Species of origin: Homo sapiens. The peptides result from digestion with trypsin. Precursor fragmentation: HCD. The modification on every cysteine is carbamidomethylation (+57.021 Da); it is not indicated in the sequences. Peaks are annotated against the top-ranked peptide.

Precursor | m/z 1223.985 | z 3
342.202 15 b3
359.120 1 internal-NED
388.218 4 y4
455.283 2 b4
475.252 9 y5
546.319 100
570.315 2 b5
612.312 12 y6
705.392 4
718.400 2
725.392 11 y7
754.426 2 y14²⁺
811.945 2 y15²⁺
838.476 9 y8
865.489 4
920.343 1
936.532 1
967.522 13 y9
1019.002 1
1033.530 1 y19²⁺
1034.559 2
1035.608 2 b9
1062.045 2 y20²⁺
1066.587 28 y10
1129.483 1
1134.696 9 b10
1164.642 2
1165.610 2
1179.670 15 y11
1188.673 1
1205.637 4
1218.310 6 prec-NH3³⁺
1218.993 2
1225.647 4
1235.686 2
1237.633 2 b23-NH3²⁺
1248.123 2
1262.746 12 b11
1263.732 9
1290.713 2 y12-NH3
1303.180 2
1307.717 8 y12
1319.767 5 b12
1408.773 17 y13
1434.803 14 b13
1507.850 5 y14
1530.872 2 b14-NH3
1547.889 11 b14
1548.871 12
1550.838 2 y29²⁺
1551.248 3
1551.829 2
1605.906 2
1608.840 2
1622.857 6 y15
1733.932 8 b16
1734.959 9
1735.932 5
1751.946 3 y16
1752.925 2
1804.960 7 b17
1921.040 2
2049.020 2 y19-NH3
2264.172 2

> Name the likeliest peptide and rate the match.
DILIDPIRVVQGDIGEANEDVTQIVEILHSGPSK
Certainty: 99%

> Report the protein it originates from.
ATP-dependent RNA helicase DDX42 (DDX42, Q86XP3), residues 451 to 484.

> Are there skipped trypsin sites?
No cut occurred after R8, so the count is 1.

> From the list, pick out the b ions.
b3, b4, b5, b9, b10, b11, b12, b13, b14, b16 and b17.